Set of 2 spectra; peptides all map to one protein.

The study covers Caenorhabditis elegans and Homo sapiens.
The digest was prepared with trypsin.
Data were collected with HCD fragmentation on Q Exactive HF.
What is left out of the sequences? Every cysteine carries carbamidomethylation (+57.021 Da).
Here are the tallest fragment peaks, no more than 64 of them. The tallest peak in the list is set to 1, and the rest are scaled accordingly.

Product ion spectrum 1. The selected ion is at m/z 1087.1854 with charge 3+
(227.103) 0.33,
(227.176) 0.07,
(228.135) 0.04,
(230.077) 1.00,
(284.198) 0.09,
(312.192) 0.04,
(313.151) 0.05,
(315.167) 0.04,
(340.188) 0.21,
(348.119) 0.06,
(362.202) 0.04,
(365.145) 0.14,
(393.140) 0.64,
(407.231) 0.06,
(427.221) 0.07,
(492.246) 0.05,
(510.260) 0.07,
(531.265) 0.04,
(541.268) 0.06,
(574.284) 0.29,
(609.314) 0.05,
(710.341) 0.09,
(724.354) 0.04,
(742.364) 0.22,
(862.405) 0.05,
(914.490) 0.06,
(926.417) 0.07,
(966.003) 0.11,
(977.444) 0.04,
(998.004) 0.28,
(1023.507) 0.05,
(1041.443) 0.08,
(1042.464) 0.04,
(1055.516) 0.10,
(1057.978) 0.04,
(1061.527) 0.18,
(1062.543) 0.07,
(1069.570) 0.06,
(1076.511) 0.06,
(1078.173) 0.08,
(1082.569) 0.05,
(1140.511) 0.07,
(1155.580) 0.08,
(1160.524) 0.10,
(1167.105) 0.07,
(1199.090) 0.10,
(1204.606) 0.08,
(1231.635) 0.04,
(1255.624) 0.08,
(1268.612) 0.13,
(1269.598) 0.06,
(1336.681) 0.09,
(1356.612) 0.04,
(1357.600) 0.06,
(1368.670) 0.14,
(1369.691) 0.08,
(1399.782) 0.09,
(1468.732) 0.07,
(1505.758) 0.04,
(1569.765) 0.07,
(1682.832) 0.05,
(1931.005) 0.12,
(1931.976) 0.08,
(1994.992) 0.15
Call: DNYMPEISTVDPSQLTSIKVDTDTSDM[Oxidation]LK 0.99
Ions assigned: internal PE at 227.103, b2 at 230.077, internal PSQ at 313.151, internal PEI at 340.188, a3 at 365.145, b3 at 393.140, y3 at 407.231, internal PEIS at 427.221, y6 at 710.341, y8 at 926.417, y18-CH4SO^2+ at 966.003, y9-CH4SO at 977.444, y18^2+ at 998.004, y9 at 1041.443, y19^2+ at 1055.516, y10-CH4SO at 1076.511, y10 at 1140.511, y21^2+ at 1155.580, y22^2+ at 1199.090, y11-CH4SO at 1204.606, y23^2+ at 1255.624, y11 at 1268.612, y25-CH4SO^2+ at 1336.681, y25^2+ at 1368.670, y13 at 1468.732, y14 at 1569.765, y15 at 1682.832, y18-CH4SO at 1931.005, y18 at 1994.992

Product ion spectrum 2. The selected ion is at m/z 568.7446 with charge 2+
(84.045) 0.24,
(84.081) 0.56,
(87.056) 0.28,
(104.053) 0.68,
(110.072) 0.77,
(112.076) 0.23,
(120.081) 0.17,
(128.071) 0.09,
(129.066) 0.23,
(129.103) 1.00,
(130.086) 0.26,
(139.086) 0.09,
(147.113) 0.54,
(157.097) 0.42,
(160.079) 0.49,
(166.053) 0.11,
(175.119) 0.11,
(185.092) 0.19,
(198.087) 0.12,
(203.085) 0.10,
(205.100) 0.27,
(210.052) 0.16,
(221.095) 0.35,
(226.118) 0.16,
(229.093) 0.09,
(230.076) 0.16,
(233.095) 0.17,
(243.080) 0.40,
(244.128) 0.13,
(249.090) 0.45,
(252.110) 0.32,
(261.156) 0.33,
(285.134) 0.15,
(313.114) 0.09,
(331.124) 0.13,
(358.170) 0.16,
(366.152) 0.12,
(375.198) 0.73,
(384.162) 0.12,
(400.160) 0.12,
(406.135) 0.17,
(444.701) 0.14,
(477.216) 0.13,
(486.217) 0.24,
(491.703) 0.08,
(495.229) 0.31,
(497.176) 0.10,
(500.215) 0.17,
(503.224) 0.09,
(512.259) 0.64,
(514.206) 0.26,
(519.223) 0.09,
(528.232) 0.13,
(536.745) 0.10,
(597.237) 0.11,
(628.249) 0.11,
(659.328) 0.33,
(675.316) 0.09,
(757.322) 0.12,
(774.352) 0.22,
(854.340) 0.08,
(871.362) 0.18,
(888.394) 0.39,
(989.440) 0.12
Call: M[Oxidation]TNDFHNNK 0.99
Ions assigned: K-NH3 immonium at 84.081, N immonium at 87.056, M immonium at 104.053, H immonium at 110.072, F immonium at 120.081, y1-H2O at 129.103, y1-NH3 at 130.086, y1 at 147.113, b2-CH4SO at 185.092, a2 at 221.095, internal NN at 229.093, internal ND at 230.076, y2-NH3 at 244.128, b2 at 249.090, internal HN at 252.110, y2 at 261.156, internal FH at 285.134, internal TND-H2O at 313.114, internal TND at 331.124, y3-NH3 at 358.170, internal HNN at 366.152, y3 at 375.198, internal DFH at 400.160, y7^2+ at 444.701, y8-H2O^2+ at 486.217, y8^2+ at 495.229, y4 at 512.259, internal NDFH at 514.206, p-CH4SO^2+ at 536.745, y5 at 659.328, y6-NH3 at 757.322, y6 at 774.352, y7-NH3 at 871.362, y7 at 888.394, y8 at 989.440

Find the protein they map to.
Small ribosomal subunit protein eS17 (rps-17, O01692, Caenorhabditis elegans).

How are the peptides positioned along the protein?
MTNDFHNNK (24-32), DNYMPEISTVDPSQLTSIKVDTDTSDMLK (82-110).

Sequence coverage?
29% coverage, from 38 of 130 residues.